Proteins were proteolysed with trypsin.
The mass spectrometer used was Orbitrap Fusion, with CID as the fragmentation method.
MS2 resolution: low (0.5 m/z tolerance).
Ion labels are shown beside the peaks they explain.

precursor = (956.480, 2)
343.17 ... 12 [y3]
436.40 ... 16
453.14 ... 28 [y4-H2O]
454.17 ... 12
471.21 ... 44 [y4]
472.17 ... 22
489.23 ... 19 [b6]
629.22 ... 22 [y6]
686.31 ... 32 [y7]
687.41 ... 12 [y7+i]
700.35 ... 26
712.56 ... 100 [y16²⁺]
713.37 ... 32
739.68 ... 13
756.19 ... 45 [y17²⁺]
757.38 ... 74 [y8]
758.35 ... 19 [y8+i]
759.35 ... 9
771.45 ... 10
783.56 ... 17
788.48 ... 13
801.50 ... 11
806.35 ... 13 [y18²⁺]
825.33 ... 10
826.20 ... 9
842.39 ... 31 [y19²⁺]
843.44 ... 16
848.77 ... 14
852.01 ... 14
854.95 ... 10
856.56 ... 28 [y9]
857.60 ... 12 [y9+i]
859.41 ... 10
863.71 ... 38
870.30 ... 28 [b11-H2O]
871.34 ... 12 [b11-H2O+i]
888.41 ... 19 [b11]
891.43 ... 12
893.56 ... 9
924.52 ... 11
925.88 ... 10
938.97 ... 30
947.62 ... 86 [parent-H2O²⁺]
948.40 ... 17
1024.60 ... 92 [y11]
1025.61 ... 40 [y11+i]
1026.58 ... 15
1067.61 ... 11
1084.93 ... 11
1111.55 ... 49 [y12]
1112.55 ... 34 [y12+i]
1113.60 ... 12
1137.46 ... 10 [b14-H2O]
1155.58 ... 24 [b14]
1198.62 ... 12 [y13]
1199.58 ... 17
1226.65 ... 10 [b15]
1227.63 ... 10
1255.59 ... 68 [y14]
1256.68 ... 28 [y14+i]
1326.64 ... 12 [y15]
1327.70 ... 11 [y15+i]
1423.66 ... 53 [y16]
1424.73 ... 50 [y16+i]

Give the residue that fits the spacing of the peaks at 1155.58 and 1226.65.
Observed 71.07, residue mass 71.04, matched to alanine (A).

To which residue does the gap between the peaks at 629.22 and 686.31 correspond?
The step is 57.09; glycine (G) has residue mass 57.02 and matches it.

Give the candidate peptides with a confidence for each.
AGTATSPAGSSPAVAGGTQRPA
Chance of being right: 0.99
Also possible: nothing close

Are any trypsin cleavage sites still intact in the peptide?
No missed cleavages.

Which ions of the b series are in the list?
b6, b11, b14 and b15.